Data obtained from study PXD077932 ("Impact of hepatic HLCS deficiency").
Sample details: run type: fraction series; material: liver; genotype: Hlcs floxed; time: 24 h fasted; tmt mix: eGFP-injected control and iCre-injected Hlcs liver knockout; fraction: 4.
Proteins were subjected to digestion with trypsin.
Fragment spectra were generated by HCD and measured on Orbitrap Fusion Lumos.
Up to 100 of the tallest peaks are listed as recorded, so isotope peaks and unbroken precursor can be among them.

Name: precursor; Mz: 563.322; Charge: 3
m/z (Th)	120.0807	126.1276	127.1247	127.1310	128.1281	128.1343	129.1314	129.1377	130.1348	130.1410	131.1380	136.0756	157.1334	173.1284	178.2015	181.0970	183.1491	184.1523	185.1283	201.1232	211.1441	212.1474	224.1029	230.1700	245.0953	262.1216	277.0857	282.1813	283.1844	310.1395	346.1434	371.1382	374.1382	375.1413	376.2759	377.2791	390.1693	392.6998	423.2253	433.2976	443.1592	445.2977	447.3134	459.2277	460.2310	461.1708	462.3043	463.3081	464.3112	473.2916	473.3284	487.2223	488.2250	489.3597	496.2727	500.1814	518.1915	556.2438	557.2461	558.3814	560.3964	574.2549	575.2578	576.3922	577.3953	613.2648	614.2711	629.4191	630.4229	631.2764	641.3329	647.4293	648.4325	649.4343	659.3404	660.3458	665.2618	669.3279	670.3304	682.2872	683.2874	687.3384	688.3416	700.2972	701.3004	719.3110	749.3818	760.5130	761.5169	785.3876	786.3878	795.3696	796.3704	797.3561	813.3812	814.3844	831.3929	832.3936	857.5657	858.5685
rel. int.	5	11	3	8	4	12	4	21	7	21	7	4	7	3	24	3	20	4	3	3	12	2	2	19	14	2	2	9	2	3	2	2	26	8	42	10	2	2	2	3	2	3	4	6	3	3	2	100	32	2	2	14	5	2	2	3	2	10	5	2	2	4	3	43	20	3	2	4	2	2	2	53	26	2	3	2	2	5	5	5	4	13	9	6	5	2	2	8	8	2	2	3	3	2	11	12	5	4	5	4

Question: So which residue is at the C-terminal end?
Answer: Lysine (K).

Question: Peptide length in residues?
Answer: Residues: 14.

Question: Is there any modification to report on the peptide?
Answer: Yes (oxidation on M4 and a TMT 6/10/11-plex tag on K14).

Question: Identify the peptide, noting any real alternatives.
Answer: GSPM[+15.9949]EISLPIALSK[+229.1629], probability 0.98

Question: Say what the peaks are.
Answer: y1 = 376.2759 | y2 = 463.3081 | y3 = 576.3922 | y4 = 647.4293 | y5 = 760.5130 | y6 = 857.5657 | b5 = 518.1915 | b6 = 631.2764 | b8 = 831.3929 | y2-H2O = 445.2977 | y3-H2O = 558.3814 | y4-H2O = 629.4191 | b3-H2O = 224.1029 | b4-H2O = 371.1382 | b5-H2O = 500.1814 | b6-H2O = 613.2648 | b7-H2O = 700.2972 | b8-H2O = 813.3812 | internal-IA-CO = 157.1334 | internal-IS-CO = 173.1284 | internal-LP-CO = 183.1491 | internal-IA = 185.1283 | internal-IS = 201.1232 | internal-LP = 211.1441 | internal-PM[+15.9949] = 245.0953 | internal-M[+15.9949]E = 277.0857 | internal-PIA = 282.1813 | internal-PM[+15.9949]E = 374.1382 | internal-M[+15.9949]EI = 390.1693 | internal-SPM[+15.9949]E = 461.1708 | internal-PM[+15.9949]EI = 487.2223 | internal-PM[+15.9949]EIS = 574.2549 | internal-PM[+15.9949]EISL = 687.3384 | whole tag = 230.1700 | tag reporter = 126.1276 | tag reporter = 127.1247 | tag reporter = 127.1310 | tag reporter = 128.1281 | tag reporter = 128.1343 | tag reporter = 129.1314 | tag reporter = 129.1377 | tag reporter = 130.1348 | tag reporter = 130.1410 | tag reporter = 131.1380 | internal-LP-CO isotope = 184.1523 | internal-LP isotope = 212.1474 | internal-PIA isotope = 283.1844 | internal-PM[+15.9949]E isotope = 375.1413 | y1 isotope = 377.2791 | y2 isotope = 464.3112 | internal-PM[+15.9949]EI isotope = 488.2250 | internal-PM[+15.9949]EIS isotope = 575.2578 | y3 isotope = 577.3953 | b6-H2O isotope = 614.2711 | y4-H2O isotope = 630.4229 | y4 isotope = 648.4325 | y4 2nd isotope = 649.4343 | internal-PM[+15.9949]EISL isotope = 688.3416 | b7-H2O isotope = 701.3004 | b8 isotope = 832.3936 | y6 isotope = 858.5685

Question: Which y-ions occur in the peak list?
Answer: y1, y2, y3, y4, y5 and y6.

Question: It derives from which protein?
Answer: Leukotriene A-4 hydrolase (Lta4h, P24527), residues 84 to 97.